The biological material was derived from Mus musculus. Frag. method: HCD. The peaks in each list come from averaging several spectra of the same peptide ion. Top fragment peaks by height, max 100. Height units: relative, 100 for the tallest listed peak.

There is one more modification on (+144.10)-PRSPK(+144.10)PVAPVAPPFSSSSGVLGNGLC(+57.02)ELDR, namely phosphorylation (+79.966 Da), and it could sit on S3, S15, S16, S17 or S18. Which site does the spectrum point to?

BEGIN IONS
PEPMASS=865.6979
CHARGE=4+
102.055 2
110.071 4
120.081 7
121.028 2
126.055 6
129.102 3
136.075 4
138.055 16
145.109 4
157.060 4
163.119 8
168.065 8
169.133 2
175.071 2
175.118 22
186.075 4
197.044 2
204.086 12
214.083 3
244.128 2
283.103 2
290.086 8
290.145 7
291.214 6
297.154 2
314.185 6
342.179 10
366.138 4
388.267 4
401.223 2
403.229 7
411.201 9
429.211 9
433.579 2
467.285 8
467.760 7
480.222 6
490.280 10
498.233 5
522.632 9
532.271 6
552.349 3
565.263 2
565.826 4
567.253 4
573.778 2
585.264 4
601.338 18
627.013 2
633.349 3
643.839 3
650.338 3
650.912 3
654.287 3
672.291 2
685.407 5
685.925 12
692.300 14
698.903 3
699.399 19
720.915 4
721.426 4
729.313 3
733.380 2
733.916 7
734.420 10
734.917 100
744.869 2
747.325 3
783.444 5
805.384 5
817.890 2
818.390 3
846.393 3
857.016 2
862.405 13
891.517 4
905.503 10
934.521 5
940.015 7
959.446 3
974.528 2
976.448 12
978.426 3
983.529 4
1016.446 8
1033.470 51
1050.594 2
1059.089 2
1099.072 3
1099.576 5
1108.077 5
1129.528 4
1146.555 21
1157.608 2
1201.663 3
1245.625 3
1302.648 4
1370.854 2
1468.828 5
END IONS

Placement on S3 fits b8 2+ at 601.338, b10 2+ at 699.399 and b11 2+ at 734.917; placement on S15 does not. Putting the modification on S3 matches b8 2+ at 601.338, b10 2+ at 699.399 and b11 2+ at 734.917; putting it on S16 does not. Evidence: b8 2+ at 601.338, b10 2+ at 699.399 and b11 2+ at 734.917. Fits S3. Does not fit S17. S3 carries the modification: (+144.10)-PRS(+79.97)PK(+144.10)PVAPVAPPFSSSSGVLGNGLC(+57.02)ELDR.

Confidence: confident, 99%
Marked peaks:
m/z 102.055: imm(E)
m/z 120.081: imm(F)
m/z 145.109: tag ion
m/z 157.060: int. SS-H2O
m/z 175.071: int. SS
m/z 175.118: y1
m/z 244.128: int. SGV
m/z 290.145: y2
m/z 342.179: int. PPF
m/z 401.223: b8 3+
m/z 403.229: y3
m/z 429.211: int. PPFS
m/z 433.579: b9 3+
m/z 467.285: b3-H3PO4
m/z 467.760: b5 2+
m/z 480.222: y8-NH3 2+
m/z 490.280: b11 3+
m/z 522.632: b12 3+
m/z 532.271: y4
m/z 552.349: b8-H3PO4 2+
m/z 565.263: b3
m/z 565.826: b7 2+
m/z 573.778: y10 2+
m/z 601.338: b8 2+
m/z 685.925: b11-H3PO4 2+
m/z 692.300: y5
m/z 699.399: b10 2+
m/z 734.917: b11 2+
m/z 783.444: b12 2+
m/z 805.384: y6
m/z 862.405: y7
m/z 905.503: b14 2+
m/z 934.521: b5
m/z 940.015: b15-H2O 2+
m/z 976.448: y8
m/z 983.529: b16-H2O 2+
m/z 1016.446: y9-NH3
m/z 1033.470: y9
m/z 1059.089: b19-H3PO4 2+
m/z 1099.072: b19-H2O 2+
m/z 1099.576: b19-NH3 2+
m/z 1108.077: b19 2+
m/z 1129.528: y10-NH3
m/z 1146.555: y10
m/z 1157.608: b20 2+
m/z 1201.663: b8
m/z 1245.625: y11
m/z 1302.648: y12
m/z 1370.854: b11-H3PO4
m/z 1468.828: b11